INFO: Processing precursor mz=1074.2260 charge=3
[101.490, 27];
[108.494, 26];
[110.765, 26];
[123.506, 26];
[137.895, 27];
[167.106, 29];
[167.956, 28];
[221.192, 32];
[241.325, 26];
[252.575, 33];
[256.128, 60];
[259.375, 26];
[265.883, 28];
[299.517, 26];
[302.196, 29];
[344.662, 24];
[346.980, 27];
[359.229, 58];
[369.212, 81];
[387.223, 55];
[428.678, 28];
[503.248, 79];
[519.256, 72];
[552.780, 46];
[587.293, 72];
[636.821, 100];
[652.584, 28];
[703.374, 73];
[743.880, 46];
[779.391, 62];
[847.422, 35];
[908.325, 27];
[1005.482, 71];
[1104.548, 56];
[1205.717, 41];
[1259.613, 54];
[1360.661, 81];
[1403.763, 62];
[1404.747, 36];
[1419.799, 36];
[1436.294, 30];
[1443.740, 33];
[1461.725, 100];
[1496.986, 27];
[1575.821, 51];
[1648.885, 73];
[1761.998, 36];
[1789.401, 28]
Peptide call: [+304.2054]-AANDSNQVSVLTAALTTEQDIAALTNER, probability 0.90
Formula: C127[13C]7H226N39[15N]O51 | Calculated monoisotopic mass: 3219.6526 Da | Precursor error: +1.1 ppm | Bonds covered: 9 of 27 | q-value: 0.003 | From protein: Uncharacterized protein (PHATRDRAFT_16334, B7GC23) | Location: 86-113 | Order not fixed by the main ion series: A1-Q7, S9-L11, T12-A13, A14-L15, E18-A22, A23-L24, T25-R28
Ion assignments: 519.256 (y4), 703.374 (y6), 1259.613 (y11), 1360.661 (y12), 1461.725 (y13), 1005.482 (b7), 1104.548 (b8), 1403.763 (b11), 1575.821 (b13), 779.391 (y14-NH3 2+), 387.223 (int ALTT)

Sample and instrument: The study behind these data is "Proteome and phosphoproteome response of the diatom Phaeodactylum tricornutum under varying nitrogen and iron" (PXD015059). Species sampled: Phaeodactylum tricornutum. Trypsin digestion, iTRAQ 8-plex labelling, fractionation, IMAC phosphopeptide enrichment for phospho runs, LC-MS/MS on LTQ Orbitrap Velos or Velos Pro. Recorded for this sample: material: cells. Peptides were produced with trypsin as the protease. For these measurements the instrument was LTQ Orbitrap Velos.